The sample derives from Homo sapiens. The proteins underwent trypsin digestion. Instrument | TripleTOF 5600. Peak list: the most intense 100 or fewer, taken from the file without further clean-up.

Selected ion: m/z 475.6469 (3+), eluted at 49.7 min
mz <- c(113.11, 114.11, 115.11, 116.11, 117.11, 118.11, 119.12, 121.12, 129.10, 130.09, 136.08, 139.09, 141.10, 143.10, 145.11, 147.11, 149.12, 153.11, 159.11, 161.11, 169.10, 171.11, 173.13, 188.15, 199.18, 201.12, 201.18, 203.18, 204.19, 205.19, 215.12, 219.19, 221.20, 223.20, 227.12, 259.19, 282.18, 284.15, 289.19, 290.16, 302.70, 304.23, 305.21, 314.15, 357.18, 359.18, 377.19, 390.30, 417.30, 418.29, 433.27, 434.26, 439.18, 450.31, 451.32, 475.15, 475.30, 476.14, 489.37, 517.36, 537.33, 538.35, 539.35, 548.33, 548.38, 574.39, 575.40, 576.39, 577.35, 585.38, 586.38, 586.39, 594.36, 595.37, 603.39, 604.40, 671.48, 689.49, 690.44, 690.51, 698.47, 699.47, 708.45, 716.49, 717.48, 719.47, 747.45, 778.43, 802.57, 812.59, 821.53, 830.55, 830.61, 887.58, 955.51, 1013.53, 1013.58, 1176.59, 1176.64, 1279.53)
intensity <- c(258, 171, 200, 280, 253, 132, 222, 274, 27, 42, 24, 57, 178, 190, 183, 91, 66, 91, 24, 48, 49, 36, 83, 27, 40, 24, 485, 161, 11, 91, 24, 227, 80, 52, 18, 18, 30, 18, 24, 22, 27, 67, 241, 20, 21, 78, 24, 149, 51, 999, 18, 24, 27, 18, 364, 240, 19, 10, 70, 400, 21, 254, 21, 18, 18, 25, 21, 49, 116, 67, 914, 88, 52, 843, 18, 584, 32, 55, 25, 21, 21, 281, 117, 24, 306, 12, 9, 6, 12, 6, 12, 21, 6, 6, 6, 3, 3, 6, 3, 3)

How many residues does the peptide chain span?
A total of 8 residues.

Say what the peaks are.
451.32: y1, 538.35: y2, 595.37: y3, 708.45: y4, 821.53: y5, 418.29: b1, 517.36: b2, 604.40: b3, 717.48: b4, 887.58: b6, 577.35: y3-18, 289.19: y3-18^2, 690.44: y4-18, 586.39: b3-18, 699.47: b4-18, 390.30: a1, 489.37: a2, 689.49: a4, 171.11: IG internal, 173.13: SL-28 internal, 201.12: SL internal, 305.21: intact tag, 113.11: reporter, 114.11: reporter, 115.11: reporter, 116.11: reporter, 117.11: reporter, 118.11: reporter, 119.12: reporter, 121.12: reporter, 539.35: y2 13C

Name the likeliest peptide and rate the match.
[+304.2054]-LVSLIGSK[+304.2054]
Confidence in the match: confident

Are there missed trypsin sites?
The peptide contains none.

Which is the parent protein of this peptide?
Proteasome subunit alpha type-1 (PSMA1, P25786), residues 108 to 115.

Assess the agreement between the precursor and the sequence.
Against the calculated m/z of 475.6481, the error is -2.5 ppm.